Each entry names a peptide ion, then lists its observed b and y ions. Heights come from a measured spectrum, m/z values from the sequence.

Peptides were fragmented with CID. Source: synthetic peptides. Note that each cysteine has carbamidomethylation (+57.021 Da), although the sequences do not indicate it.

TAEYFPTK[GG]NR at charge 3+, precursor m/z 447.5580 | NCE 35
145.085=26 y2++
173.092=34 b2
175.119=4 y1
266.154=2 y3++
289.162=8 y2
302.135=8 b3
316.677=18 y4++
365.204=58 y5++
438.738=17 y6++
465.198=6 b4
520.270=24 y7++
526.756=2 b8++
531.300=9 y3
583.777=3 b9++
584.791=100 y8++
612.266=14 b5
620.309=13 y9++
632.347=24 y4
709.319=12 b6
729.400=19 y5
876.469=3 y6

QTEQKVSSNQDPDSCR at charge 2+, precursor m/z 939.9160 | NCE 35
422.182=32 y3
634.261=100 y5
696.812=9 y12++
749.288=6 y6
760.842=6 y13++
852.860=6 b15++
875.887=9 y15++
877.347=6 y7
991.390=6 y8
1078.422=6 y9
1165.454=41 y10
1245.571=26 b11
1264.522=18 y11
1392.617=6 y12
1457.650=9 b13

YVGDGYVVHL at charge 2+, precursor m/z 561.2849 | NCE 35
263.139=28 b2
269.161=4 y2
320.160=2 b3
368.229=4 y3
430.219=3 y8++
435.187=7 b4
467.298=9 y4
479.753=1 y9++
492.209=1 b5
495.738=14 b9++
630.361=2 y5
655.272=3 b6
687.382=11 y6
754.341=2 b7
802.409=5 y7
853.409=3 b8
859.431=100 y8
958.499=2 y9

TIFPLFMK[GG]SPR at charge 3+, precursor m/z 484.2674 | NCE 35
215.139=7 b2
359.204=1 y3
366.695=1 y5++
440.229=1 y6++
545.297=4 y8++
618.832=100 y9++

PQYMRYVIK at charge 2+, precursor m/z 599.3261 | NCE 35
226.119=22 b2
260.197=18 y2
261.668=2 y4++
338.665=6 b5++
359.265=4 y3
389.182=10 b3
405.239=2 y6++
420.197=18 b6++
469.731=78 b7++
486.770=10 y7++
520.222=8 b4
522.329=10 y4
526.273=36 b8++
550.800=30 y8++
676.324=14 b5
678.430=12 y5
809.470=18 y6
839.387=14 b6
938.455=100 b7
972.534=68 y7
1051.539=98 b8
1100.592=8 y8

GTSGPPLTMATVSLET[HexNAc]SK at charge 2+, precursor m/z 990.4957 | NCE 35
303.130=3 b4
400.183=3 b5
497.235=4 b6
569.796=2 y9++
610.320=41 b7
667.314=1 y4
711.367=19 b8
742.382=5 y12++
780.399=3 y5
790.908=4 y13++
839.434=100 y14++
842.408=27 b9
867.431=4 y6
867.945=12 y15++
911.461=7 y16++
913.445=20 b10
961.985=13 y17++
1014.492=17 b11
1067.547=40 y8
1113.561=68 b12
1138.584=30 y9
1200.593=13 b13
1269.624=25 y10
1313.677=17 b14
1370.672=43 y11
1442.720=25 b15
1580.809=6 y13
1677.862=5 y14
1734.883=1 y15

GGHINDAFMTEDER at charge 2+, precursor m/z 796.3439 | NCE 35
252.109=17 b3
304.162=31 y2
365.193=17 b4
419.188=6 y3
464.197=1 y7++
479.236=10 b5
548.231=8 y4
594.263=25 b6
649.279=32 y5
665.300=23 b7
709.288=3 b13++
739.322=79 y12++
767.833=13 y13++
780.319=40 y6
812.369=19 b8
927.388=50 y7
943.409=22 b9
998.425=52 y8
1044.457=7 b10
1113.452=33 y9
1173.499=6 b11
1227.495=100 y10
1288.526=35 b12
1340.579=34 y11
1417.569=5 b13